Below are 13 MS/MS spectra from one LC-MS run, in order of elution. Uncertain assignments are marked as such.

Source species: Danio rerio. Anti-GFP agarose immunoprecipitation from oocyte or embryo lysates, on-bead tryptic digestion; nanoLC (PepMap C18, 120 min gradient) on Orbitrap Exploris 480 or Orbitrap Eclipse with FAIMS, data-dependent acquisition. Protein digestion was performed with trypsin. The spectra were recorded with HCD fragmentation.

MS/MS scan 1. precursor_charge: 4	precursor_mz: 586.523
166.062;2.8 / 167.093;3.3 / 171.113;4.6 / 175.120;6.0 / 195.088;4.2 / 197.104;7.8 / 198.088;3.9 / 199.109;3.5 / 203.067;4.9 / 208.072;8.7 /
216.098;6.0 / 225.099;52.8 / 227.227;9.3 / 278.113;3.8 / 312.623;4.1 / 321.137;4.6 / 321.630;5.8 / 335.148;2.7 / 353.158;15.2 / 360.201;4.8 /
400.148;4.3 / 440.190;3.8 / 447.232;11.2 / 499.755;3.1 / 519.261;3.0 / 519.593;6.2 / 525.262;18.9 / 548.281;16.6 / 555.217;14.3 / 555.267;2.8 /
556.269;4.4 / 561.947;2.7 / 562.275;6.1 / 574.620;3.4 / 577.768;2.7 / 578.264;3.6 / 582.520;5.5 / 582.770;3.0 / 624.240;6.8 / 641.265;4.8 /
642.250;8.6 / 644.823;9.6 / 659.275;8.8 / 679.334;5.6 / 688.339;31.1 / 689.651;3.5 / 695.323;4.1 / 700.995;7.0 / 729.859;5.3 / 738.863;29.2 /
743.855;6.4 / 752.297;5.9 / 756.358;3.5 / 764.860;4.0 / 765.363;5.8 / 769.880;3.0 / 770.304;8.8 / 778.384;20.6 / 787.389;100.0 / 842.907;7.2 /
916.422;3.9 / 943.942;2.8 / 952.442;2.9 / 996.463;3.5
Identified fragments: nothing assigned
Top hit: no peptide assigned
Precursor neutral mass: 2342.063 Da

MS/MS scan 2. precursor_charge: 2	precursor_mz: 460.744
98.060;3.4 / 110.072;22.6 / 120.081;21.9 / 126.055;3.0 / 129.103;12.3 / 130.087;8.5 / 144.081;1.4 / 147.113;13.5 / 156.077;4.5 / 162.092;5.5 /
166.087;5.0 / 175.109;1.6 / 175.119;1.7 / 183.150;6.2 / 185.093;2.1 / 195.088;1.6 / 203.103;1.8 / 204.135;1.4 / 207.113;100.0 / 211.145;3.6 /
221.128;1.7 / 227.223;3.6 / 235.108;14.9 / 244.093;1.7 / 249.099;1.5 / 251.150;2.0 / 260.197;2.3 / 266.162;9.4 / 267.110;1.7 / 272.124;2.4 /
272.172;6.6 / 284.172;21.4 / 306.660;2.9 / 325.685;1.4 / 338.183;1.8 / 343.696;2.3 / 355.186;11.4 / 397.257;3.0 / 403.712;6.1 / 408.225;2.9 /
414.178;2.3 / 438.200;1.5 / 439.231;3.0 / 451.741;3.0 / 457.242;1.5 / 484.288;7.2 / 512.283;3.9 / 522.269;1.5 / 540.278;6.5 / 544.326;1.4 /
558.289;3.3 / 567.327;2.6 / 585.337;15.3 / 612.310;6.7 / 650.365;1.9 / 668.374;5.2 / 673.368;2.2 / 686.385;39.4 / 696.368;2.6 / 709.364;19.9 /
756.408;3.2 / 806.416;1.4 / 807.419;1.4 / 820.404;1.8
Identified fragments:
147.11: y1
284.17: y2
397.26: y3
484.29: y4
585.34: y5
686.39: y6
343.70: y6(2+)
235.11: b2
129.10: y1-H2O
130.09: y1-NH3
266.16: y2-H2O
567.33: y5-H2O
668.37: y6-H2O
408.23: y7-H2O(2+)
207.11: a2
451.74: parent-H2O(2+)
175.11: TT-CO internal
185.09: TT-H2O internal
203.10: TT internal
251.15: IH internal
338.18: SIH internal
439.23: TSIH internal
110.07: imm(H)
120.08: imm(F)
Top hit: SFTTSIHK - fairly high
Calculated monoisotopic mass: 919.4763 Da
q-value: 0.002
Protein's organism: Danio rerio
Precursor neutral mass: 919.473 Da

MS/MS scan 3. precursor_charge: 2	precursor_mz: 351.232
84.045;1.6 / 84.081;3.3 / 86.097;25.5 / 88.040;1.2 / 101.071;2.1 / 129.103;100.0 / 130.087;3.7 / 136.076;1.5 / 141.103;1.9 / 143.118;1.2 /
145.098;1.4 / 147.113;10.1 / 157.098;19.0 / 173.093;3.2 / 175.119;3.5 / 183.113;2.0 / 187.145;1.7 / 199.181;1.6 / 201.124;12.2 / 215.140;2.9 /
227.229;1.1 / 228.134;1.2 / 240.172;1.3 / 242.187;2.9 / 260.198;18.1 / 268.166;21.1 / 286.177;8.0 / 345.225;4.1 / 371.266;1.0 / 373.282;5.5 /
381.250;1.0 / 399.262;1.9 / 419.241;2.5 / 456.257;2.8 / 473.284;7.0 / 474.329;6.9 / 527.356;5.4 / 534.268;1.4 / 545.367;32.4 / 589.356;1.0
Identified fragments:
147.11: y1
260.20: y2
373.28: y3
474.33: y4
545.37: y5
157.10: b2
228.13: b3
130.09: y1-NH3
242.19: y2-H2O
527.36: y5-H2O
129.10: a2
145.10: AT-CO internal
173.09: AT internal
187.15: TI-CO internal
215.14: TI internal
268.17: ATI-H2O internal
286.18: ATI internal
399.26: ATIL internal
84.08: imm(K-NH3)
86.10: imm(L/I)
Top hit: GVATILK - fairly high
Calculated monoisotopic mass: 700.4483 Da
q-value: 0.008
Protein's organism: Danio rerio
Precursor neutral mass: 700.449 Da

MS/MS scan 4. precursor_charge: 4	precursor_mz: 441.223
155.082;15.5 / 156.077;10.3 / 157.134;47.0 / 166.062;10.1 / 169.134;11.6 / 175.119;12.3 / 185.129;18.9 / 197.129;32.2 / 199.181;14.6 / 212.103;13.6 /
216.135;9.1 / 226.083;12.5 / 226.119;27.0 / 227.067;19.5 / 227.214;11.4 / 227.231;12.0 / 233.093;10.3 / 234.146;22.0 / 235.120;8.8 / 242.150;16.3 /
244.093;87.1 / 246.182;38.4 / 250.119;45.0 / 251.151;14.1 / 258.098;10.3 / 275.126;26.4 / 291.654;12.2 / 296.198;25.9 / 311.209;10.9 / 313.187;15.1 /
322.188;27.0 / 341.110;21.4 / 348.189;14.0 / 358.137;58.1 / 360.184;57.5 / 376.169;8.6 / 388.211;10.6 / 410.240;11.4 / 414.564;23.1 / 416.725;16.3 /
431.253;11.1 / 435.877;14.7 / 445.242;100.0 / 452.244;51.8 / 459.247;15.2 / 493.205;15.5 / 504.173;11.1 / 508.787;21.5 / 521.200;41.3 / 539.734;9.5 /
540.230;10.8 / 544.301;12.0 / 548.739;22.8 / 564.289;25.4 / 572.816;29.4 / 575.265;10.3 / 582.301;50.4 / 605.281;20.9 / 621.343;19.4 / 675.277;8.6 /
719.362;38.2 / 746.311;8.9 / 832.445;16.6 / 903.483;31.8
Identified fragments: nothing assigned
Top hit: no peptide assigned
Precursor neutral mass: 1760.863 Da

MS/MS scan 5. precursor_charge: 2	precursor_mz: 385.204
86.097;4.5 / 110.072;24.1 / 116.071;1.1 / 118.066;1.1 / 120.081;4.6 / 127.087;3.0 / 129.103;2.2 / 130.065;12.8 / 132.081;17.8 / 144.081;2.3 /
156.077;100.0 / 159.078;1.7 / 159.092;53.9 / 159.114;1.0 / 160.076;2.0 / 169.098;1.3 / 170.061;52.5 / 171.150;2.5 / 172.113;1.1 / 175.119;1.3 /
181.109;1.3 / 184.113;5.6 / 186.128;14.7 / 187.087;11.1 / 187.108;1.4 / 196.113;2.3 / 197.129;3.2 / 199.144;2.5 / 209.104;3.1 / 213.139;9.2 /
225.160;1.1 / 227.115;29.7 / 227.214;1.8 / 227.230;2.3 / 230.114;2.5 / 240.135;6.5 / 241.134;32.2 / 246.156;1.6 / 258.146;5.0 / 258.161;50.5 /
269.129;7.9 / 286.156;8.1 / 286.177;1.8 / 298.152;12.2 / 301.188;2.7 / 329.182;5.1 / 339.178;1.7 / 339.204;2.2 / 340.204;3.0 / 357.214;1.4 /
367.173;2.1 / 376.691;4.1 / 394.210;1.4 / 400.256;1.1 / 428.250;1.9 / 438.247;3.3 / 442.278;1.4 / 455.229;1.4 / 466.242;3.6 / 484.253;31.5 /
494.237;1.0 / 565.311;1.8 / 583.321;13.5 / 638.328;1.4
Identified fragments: nothing assigned
Top hit: no peptide assigned
Precursor neutral mass: 768.393 Da

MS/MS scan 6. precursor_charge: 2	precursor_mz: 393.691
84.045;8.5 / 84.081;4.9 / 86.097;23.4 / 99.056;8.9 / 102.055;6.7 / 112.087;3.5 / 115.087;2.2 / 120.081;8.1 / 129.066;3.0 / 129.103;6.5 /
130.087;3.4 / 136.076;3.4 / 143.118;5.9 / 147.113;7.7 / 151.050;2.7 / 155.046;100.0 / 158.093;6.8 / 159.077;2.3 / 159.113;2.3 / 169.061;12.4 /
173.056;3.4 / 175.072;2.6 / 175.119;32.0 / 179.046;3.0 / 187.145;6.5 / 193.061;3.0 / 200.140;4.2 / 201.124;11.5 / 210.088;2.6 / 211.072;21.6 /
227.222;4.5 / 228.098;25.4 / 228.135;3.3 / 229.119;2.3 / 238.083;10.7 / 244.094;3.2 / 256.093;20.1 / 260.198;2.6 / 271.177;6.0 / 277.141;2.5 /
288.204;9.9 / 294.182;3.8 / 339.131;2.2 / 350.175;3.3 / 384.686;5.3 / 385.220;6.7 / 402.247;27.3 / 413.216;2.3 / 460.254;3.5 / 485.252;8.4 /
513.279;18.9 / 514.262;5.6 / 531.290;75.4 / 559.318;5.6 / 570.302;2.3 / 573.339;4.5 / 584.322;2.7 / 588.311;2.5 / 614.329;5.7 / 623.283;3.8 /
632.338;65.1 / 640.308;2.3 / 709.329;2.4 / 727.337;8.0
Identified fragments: nothing assigned
Top hit: no reliable match
Precursor neutral mass: 785.367 Da

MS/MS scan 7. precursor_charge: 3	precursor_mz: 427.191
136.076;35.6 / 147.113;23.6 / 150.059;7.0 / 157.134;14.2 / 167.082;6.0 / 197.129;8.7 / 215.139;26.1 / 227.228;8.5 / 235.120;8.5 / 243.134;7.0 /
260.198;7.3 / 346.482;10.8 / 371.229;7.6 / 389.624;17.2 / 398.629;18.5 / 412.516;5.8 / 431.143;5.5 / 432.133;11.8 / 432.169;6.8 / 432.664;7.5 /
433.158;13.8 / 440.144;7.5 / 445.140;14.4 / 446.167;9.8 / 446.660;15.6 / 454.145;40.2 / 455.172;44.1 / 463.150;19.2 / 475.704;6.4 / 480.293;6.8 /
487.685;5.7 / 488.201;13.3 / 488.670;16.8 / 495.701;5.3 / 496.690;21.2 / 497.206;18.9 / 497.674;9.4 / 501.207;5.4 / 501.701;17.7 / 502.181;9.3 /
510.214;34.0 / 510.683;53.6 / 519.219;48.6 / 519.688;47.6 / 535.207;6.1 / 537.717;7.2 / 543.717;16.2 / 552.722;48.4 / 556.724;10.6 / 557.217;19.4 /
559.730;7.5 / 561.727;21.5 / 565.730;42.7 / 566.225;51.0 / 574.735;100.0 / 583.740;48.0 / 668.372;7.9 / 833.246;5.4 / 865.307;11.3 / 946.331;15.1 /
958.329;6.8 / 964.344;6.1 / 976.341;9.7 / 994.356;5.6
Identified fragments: nothing assigned
Top hit: unassigned
Precursor neutral mass: 1278.551 Da

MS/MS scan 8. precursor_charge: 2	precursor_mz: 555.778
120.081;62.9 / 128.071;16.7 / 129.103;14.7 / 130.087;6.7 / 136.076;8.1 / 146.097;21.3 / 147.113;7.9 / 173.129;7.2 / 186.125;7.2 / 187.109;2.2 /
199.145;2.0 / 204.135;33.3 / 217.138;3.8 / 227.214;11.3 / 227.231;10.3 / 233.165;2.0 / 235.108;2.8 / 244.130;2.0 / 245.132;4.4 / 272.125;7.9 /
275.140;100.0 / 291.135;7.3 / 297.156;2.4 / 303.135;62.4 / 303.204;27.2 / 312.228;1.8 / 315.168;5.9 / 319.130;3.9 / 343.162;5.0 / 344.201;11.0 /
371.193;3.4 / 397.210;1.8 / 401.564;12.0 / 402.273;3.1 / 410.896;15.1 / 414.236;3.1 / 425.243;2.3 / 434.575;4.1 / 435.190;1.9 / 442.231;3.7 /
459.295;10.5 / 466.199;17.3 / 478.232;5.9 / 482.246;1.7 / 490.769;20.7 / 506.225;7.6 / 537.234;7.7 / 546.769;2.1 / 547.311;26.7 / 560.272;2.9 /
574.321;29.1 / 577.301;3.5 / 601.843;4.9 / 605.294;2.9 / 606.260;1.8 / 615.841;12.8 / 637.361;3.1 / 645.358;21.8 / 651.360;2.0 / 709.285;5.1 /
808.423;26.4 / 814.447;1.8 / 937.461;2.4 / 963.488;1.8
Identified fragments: nothing assigned
Top hit: not identified
Precursor neutral mass: 1109.541 Da

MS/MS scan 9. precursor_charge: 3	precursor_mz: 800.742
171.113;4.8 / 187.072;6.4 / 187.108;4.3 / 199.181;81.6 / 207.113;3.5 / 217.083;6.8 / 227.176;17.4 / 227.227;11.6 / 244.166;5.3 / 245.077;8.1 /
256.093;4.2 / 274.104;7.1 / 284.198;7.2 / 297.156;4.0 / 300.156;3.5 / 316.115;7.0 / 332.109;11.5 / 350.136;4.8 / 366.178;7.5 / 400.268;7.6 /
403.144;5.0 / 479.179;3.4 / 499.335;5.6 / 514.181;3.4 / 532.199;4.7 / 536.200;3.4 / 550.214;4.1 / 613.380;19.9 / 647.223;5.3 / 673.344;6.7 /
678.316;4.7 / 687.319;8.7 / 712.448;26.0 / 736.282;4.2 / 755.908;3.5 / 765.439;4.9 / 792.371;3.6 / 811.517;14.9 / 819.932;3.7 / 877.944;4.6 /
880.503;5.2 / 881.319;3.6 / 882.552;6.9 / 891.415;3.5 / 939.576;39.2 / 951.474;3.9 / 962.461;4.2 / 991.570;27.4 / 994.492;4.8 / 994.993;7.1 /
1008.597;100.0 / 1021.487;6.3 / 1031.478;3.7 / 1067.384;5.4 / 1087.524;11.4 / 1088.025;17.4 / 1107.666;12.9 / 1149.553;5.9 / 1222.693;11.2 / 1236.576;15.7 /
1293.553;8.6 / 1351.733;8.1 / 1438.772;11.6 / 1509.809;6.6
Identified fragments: nothing assigned
Top hit: no confident match
Precursor neutral mass: 2399.204 Da

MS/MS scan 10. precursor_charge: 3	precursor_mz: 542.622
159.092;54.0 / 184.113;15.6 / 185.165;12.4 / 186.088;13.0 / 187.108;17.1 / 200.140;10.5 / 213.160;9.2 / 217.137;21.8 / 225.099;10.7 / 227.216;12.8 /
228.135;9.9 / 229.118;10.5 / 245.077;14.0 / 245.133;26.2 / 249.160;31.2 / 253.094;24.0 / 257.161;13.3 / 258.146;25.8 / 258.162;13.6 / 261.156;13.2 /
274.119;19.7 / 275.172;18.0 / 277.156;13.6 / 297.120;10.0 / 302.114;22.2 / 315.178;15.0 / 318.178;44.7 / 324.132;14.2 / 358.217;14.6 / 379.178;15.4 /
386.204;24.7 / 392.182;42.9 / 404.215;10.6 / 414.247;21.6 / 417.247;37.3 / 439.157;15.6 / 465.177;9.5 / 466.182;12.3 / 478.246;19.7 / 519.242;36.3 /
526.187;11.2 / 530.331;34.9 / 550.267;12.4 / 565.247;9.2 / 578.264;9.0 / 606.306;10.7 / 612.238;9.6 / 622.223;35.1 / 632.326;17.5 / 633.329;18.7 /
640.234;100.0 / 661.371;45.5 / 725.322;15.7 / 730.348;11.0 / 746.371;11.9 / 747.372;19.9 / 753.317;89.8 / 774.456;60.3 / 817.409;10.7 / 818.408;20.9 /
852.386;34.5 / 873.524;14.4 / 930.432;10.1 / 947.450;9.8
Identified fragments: nothing assigned
Top hit: unknown
Precursor neutral mass: 1624.844 Da
Some peaks fit a peptide that may have been co-isolated: IYDWVEANLDEQK/3 at m/z 541.60, with y2 275.17, b2 277.16, b3 392.18, y3 404.22, y4 519.24, b4 578.26, y5 632.33, y6 746.37, y7 817.41

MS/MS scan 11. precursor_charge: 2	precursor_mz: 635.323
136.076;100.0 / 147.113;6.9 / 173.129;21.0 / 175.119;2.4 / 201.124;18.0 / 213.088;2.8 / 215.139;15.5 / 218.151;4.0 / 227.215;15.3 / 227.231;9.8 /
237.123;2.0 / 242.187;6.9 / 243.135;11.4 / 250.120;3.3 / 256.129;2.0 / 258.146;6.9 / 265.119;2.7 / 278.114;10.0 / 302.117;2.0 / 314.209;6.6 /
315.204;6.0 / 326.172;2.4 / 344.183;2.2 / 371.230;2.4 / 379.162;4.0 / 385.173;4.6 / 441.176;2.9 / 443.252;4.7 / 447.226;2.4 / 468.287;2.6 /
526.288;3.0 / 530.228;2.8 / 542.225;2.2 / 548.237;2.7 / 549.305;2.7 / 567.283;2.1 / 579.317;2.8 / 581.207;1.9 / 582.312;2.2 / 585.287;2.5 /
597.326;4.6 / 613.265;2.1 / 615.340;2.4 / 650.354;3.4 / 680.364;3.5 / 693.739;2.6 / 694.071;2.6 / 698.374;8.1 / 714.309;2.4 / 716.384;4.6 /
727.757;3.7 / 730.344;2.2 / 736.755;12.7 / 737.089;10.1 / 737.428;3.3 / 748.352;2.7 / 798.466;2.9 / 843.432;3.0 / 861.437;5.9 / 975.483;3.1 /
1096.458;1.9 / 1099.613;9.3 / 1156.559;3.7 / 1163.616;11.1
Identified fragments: nothing assigned
Top hit: unidentified
Precursor neutral mass: 1268.631 Da

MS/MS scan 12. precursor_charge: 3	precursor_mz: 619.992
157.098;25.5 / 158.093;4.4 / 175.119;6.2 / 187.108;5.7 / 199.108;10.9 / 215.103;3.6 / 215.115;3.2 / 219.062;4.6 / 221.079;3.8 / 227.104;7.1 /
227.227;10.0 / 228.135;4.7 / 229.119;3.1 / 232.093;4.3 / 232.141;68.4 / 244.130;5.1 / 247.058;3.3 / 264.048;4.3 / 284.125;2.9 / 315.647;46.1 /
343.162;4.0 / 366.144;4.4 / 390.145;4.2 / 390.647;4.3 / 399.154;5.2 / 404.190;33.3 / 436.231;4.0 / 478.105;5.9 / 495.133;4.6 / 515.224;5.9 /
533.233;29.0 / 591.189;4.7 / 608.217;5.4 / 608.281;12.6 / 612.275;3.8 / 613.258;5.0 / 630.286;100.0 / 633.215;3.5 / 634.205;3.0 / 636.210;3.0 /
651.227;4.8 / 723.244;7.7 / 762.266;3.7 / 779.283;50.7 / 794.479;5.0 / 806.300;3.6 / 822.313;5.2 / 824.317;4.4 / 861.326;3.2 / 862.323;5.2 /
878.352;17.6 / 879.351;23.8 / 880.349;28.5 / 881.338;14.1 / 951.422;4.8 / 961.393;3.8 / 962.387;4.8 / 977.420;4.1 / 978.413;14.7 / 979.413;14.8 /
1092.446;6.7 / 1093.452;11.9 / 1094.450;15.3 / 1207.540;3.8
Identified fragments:
175.12: y1
436.23: y3
608.28: y5
951.42: y8
157.10: b2
228.14: b3
794.48: b8
158.09: y1-NH3
Top hit: VGALKDPLLDDLGDFNR - medium
Precursor neutral mass: 1856.954 Da

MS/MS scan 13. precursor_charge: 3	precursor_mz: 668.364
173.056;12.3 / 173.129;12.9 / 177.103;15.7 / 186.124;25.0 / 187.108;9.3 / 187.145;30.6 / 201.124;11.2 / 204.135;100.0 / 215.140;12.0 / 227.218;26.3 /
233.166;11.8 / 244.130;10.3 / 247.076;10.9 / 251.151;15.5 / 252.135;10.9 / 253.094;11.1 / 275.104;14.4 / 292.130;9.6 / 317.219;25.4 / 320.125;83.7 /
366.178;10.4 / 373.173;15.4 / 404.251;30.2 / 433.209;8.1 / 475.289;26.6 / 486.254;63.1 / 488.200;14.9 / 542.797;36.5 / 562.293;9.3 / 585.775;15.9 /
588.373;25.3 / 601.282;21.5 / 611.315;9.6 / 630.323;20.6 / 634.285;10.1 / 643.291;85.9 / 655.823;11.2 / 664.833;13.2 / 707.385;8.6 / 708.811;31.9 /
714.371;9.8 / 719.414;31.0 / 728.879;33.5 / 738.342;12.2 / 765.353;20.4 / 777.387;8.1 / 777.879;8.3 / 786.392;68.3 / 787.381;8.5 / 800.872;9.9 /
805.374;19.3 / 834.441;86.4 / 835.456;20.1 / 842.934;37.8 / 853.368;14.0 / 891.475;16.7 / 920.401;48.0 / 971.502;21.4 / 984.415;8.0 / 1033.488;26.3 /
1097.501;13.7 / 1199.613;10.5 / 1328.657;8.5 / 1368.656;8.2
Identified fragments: nothing assigned
Top hit: not identified
Precursor neutral mass: 2002.070 Da